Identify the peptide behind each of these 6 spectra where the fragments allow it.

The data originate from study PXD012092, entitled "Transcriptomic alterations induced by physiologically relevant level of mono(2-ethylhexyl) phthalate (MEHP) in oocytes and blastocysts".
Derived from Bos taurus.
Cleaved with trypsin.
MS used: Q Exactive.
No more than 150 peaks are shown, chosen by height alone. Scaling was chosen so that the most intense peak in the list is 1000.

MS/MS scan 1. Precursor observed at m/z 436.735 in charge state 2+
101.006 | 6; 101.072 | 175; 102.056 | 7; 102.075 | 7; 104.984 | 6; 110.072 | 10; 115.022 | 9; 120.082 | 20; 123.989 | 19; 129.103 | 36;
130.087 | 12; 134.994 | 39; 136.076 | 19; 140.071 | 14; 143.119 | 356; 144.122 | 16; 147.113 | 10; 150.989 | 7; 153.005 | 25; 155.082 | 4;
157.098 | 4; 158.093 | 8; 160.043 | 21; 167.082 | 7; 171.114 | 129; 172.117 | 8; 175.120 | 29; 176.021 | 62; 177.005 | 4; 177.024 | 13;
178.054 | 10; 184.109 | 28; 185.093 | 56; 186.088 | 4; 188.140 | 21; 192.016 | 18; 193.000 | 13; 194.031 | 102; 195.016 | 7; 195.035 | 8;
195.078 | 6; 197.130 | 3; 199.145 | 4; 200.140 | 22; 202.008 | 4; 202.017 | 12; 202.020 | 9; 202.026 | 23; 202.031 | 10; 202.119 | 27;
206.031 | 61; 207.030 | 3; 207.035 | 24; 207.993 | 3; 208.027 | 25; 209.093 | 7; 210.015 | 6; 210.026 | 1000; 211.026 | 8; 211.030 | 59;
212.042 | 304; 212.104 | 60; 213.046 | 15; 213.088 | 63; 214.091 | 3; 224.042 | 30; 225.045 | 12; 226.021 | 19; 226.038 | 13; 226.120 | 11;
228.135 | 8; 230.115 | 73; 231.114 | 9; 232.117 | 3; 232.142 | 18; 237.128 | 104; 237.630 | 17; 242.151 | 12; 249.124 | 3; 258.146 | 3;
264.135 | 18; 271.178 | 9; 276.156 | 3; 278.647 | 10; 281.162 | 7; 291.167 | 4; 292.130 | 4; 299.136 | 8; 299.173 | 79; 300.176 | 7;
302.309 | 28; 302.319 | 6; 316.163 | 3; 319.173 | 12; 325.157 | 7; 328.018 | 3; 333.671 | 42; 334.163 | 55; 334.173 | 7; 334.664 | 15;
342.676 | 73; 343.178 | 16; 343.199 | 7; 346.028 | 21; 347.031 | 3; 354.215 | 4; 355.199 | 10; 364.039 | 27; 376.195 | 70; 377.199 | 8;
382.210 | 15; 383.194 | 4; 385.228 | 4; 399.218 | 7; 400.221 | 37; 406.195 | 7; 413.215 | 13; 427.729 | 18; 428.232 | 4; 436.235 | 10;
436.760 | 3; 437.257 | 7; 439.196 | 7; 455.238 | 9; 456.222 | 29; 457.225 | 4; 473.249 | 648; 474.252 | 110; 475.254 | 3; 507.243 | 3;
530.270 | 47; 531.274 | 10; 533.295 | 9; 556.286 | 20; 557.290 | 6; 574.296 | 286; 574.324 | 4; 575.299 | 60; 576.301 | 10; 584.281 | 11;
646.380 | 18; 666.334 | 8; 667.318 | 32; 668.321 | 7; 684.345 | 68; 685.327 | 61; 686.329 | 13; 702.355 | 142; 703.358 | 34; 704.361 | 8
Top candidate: QALSPGSGR (65%)
Neutral mass: 871.455 Da
Annotated peaks: 101.072 -> a1, 102.075 -> a1 iso1, 158.093 -> y1-NH3, 175.120 -> y1, 232.142 -> y2, 237.128 -> y5++, 237.630 -> y5++ iso1, 299.136 -> PGSG internal, 319.173 -> y3, 355.199 -> LSPG internal, 376.195 -> y4, 377.199 -> y4 iso1, 382.210 -> b4-H2O, 383.194 -> b4-NH3, 400.221 -> b4, 427.729 -> parent-H2O++, 428.232 -> parent-H2O++ iso1, 455.238 -> y5-H2O, 456.222 -> y5-NH3, 457.225 -> y5-NH3 iso1, 473.249 -> y5, 474.252 -> y5 iso1, 475.254 -> y5 iso2

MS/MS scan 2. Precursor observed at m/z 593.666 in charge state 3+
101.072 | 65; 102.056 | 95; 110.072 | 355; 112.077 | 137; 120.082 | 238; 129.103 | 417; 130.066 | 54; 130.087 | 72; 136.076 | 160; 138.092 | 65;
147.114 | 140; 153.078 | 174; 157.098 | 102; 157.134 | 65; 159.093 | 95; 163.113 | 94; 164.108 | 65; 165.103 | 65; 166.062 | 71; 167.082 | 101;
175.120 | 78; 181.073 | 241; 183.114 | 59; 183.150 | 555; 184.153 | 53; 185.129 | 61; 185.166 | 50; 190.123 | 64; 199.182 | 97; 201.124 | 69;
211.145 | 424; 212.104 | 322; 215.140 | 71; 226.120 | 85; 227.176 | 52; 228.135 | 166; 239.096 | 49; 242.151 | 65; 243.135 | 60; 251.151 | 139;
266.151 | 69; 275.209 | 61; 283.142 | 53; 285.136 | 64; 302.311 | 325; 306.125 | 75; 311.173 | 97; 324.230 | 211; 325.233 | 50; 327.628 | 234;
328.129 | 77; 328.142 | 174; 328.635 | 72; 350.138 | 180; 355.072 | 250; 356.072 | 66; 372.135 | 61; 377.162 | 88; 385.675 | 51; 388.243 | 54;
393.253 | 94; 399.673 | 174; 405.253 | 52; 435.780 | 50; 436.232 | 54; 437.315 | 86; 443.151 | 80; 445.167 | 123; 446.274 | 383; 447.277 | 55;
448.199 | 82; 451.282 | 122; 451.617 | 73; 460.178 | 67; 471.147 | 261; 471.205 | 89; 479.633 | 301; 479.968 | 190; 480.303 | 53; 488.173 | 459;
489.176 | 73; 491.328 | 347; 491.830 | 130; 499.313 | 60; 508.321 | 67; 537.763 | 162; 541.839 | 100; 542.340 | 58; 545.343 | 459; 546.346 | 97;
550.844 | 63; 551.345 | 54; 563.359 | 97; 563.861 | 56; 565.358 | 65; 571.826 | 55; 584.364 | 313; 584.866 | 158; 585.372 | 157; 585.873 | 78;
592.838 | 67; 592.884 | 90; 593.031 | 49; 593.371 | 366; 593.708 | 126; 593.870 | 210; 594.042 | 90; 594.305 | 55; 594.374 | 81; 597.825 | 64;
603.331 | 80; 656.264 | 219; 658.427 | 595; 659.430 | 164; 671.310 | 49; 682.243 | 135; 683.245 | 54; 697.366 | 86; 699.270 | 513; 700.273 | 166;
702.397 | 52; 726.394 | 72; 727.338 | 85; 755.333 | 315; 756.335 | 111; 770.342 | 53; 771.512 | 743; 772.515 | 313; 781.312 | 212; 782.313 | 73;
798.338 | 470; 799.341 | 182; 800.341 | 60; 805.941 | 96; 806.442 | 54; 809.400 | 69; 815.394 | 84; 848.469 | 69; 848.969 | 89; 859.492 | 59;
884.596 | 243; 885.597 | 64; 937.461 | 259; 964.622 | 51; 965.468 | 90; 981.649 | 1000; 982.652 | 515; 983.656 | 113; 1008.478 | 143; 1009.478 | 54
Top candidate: none found
Neutral mass: 1777.976 Da

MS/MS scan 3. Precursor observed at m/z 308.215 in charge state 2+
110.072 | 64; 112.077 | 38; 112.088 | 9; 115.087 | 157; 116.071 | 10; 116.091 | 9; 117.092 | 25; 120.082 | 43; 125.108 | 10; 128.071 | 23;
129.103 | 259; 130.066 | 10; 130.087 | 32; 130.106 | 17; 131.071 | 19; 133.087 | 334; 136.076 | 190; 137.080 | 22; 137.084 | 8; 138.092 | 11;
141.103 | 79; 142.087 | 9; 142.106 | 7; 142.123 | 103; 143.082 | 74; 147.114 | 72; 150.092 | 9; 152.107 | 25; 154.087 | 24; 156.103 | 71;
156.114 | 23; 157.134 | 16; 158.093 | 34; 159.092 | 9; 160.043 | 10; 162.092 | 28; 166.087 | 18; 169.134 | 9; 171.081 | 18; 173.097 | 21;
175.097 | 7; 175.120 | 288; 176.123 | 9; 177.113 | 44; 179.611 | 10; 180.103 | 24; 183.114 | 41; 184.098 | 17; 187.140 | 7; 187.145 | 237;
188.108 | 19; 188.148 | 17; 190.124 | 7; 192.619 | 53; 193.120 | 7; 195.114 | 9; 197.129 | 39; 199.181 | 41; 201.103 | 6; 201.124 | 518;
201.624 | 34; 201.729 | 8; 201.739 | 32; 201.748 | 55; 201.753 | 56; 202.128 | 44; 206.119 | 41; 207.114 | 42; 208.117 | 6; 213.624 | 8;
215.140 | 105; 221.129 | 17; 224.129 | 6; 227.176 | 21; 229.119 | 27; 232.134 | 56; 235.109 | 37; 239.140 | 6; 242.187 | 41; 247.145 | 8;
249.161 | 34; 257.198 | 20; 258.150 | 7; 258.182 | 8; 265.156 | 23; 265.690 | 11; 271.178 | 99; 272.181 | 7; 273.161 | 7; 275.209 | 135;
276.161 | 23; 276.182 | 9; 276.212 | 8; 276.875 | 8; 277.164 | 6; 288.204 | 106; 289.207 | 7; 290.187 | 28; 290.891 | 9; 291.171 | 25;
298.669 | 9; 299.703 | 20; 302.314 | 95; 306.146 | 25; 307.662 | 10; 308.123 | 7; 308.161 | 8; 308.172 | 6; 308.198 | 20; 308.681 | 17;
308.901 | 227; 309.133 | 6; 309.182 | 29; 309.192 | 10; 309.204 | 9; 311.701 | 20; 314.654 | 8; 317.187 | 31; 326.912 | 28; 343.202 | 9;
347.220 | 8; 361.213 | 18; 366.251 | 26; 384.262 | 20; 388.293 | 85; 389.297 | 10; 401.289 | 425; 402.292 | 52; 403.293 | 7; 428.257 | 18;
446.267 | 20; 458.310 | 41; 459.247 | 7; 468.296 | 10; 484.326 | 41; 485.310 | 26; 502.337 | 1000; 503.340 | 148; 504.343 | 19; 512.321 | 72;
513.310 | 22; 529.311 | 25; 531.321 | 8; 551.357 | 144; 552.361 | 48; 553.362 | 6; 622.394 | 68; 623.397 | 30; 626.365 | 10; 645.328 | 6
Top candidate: no peptide assigned
Neutral mass: 614.415 Da

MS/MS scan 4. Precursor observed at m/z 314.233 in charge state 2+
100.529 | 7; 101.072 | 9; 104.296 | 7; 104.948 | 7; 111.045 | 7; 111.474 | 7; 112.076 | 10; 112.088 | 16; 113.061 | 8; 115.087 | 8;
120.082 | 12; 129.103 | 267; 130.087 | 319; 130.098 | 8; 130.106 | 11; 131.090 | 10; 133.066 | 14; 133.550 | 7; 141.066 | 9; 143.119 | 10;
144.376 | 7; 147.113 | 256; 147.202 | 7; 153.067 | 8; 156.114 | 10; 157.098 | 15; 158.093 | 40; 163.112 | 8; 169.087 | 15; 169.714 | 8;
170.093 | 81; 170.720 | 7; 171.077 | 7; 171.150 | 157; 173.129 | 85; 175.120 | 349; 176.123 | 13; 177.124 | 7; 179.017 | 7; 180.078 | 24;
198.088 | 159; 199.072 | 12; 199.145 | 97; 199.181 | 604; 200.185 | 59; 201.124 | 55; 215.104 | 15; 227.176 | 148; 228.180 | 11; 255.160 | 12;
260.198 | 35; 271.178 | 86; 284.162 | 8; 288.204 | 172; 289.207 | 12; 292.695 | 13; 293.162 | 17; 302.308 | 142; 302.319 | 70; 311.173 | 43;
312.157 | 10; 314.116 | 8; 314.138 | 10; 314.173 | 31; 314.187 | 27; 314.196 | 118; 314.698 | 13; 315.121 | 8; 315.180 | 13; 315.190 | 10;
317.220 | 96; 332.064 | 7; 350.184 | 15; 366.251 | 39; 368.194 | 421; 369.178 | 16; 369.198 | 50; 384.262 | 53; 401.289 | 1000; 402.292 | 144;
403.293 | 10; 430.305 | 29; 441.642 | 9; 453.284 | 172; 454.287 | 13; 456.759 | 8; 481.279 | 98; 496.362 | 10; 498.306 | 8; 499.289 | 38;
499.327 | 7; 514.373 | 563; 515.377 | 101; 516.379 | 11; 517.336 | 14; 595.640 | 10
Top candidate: unknown
Neutral mass: 626.451 Da

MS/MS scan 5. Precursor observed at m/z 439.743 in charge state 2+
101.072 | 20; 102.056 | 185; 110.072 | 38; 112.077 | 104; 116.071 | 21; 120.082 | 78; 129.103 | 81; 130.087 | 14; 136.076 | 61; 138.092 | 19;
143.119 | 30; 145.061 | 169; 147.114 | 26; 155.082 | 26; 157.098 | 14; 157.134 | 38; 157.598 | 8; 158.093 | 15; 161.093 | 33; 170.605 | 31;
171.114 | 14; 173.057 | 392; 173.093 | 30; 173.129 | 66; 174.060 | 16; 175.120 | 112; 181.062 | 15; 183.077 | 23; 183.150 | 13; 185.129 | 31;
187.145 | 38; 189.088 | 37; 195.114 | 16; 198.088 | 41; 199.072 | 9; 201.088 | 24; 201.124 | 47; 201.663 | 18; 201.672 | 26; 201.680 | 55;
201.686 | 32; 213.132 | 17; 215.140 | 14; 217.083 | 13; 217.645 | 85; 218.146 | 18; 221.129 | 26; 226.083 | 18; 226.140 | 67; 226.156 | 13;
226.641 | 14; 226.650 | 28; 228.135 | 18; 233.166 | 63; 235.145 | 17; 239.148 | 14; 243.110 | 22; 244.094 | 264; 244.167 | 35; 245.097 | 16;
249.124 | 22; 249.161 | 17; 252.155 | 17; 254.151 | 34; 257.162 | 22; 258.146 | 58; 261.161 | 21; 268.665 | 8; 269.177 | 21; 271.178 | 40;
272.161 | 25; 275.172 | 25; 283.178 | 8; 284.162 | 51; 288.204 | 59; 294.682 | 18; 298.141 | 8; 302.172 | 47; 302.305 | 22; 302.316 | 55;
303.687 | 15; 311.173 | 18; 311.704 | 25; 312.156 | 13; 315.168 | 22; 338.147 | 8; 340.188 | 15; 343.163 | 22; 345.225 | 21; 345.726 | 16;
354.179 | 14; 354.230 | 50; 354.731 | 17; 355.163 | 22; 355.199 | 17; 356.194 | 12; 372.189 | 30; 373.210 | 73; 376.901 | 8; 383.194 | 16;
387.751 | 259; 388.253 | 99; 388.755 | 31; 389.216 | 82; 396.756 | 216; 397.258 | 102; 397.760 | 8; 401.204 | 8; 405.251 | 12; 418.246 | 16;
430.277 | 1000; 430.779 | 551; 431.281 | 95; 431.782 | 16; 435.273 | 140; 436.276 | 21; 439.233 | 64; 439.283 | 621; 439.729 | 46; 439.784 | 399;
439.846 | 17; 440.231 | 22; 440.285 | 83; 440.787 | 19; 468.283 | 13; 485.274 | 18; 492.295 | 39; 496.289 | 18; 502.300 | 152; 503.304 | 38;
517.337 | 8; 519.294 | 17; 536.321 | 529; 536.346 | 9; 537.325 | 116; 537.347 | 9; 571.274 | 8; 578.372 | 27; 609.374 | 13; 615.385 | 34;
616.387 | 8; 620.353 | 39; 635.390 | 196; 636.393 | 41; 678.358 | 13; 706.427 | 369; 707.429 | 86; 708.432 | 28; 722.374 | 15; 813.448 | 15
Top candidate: SLQDFLR (60%)
Neutral mass: 877.471 Da
Annotated peaks: 101.072 -> Q immonium, 120.082 -> F immonium, 158.093 -> y1-NH3, 173.129 -> a2, 175.120 -> y1, 201.124 -> b2, 271.178 -> y2-NH3, 288.204 -> y2, 311.173 -> b3-H2O, 312.156 -> b3-NH3, 418.246 -> y3-NH3, 435.273 -> y3, 436.276 -> y3 iso1, 678.358 -> y5

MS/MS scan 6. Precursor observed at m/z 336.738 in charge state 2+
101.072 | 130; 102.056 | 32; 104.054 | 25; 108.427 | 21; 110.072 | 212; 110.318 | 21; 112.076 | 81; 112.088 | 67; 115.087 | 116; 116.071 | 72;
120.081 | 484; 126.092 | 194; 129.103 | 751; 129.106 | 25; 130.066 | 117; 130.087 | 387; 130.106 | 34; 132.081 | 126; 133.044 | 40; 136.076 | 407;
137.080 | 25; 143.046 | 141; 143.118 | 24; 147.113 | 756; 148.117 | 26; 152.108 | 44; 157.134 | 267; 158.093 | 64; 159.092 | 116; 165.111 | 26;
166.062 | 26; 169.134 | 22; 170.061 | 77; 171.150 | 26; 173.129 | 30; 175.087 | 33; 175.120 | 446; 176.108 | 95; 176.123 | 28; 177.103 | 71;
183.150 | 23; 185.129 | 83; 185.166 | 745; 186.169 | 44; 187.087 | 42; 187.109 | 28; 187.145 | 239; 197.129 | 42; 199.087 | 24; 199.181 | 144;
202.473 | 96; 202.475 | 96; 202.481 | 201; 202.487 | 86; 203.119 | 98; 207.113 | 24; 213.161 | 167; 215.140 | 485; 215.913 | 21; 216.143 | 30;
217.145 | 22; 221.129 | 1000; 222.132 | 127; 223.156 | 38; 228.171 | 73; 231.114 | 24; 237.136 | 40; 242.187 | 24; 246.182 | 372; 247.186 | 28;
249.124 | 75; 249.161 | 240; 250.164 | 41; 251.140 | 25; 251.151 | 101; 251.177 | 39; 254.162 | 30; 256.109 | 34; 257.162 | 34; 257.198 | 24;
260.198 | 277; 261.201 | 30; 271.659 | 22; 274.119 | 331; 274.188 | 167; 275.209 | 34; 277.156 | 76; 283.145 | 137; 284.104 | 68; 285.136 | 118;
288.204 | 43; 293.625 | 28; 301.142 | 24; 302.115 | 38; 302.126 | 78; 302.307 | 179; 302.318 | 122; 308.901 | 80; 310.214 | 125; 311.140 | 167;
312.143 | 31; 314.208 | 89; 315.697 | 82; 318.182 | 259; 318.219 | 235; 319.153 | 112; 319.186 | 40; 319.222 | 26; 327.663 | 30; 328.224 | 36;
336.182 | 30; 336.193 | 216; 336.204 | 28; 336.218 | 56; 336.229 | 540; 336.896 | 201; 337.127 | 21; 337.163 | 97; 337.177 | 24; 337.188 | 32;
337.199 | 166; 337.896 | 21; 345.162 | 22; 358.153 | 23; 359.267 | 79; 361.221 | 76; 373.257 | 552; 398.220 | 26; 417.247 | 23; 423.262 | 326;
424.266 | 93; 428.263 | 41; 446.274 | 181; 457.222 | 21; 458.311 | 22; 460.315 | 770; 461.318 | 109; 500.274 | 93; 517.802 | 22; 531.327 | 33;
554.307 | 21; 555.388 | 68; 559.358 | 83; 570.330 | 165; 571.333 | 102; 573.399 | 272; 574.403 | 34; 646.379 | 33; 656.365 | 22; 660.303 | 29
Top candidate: unidentified
Neutral mass: 671.461 Da